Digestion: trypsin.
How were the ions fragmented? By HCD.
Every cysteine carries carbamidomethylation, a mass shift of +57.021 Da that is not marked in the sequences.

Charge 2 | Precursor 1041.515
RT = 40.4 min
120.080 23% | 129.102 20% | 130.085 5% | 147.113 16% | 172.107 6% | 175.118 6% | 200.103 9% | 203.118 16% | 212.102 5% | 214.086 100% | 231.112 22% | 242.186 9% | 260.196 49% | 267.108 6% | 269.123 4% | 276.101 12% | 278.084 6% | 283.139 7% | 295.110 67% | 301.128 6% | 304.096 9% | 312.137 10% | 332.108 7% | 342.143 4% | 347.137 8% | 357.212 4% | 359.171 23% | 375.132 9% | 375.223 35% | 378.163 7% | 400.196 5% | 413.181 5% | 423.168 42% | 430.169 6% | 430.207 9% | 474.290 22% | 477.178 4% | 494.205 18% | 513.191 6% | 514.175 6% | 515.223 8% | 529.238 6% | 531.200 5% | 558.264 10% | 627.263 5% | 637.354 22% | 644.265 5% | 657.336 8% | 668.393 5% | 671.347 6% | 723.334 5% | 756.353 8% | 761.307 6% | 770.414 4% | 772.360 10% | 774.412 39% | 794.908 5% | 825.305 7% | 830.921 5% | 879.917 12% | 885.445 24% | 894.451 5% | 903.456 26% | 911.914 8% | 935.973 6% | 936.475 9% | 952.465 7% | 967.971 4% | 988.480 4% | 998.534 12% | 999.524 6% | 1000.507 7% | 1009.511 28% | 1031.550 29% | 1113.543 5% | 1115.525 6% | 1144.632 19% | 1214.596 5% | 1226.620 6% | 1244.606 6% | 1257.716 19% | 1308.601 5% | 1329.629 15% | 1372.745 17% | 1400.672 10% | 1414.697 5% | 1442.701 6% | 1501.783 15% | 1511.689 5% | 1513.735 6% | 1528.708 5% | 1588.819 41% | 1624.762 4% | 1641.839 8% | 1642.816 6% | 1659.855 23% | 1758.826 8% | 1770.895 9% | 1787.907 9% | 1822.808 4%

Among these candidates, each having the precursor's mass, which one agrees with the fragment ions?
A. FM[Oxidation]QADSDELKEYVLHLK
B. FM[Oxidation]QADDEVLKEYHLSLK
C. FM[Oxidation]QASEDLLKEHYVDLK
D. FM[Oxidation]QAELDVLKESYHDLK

FM[Oxidation]QASEDLLKEHYVDLK, choice C.

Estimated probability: 0.99
What each peak is:
mz,ion
120.080,imm(F)
129.102,y1-H2O
130.085,y1-NH3
147.113,y1
172.107,int(QA-CO)
200.103,int(QA)
231.112,b2-CH4SO
242.186,y2-H2O
260.196,y2
267.108,int(EH)
276.101,int(M[Oxidation]Q)
295.110,b2
301.128,int(HY)
332.108,int(SED)
347.137,int(M[Oxidation]QA)
357.212,y3-H2O
359.171,b3-CH4SO
375.223,y3
378.163,int(YVD)
400.196,int(HYV)
423.168,b3
430.169,int(EHY)
430.207,b4-CH4SO
474.290,y4
477.178,b4-NH3
494.205,b4
515.223,int(HYVD)
529.238,int(EHYV)
558.264,int(KEHY)
637.354,y5
723.334,b12++
761.307,b7-CH4SO
774.412,y6
794.908,y13++
825.305,b7
885.445,y7-H2O
903.456,y7
911.914,b15++
935.973,y16-CH4SO++
936.475,y16-CH4SO++ M+1
967.971,y16++
1009.511,parent-CH4SO++
1031.550,y8
1144.632,y9
1244.606,b11-CH4SO
1257.716,y10
1308.601,b11
1372.745,y11
1501.783,y12
1588.819,y13
1641.839,y14-H2O
1642.816,y14-NH3
1659.855,y14
1758.826,b15-CH4SO
1770.895,y15-NH3
1787.907,y15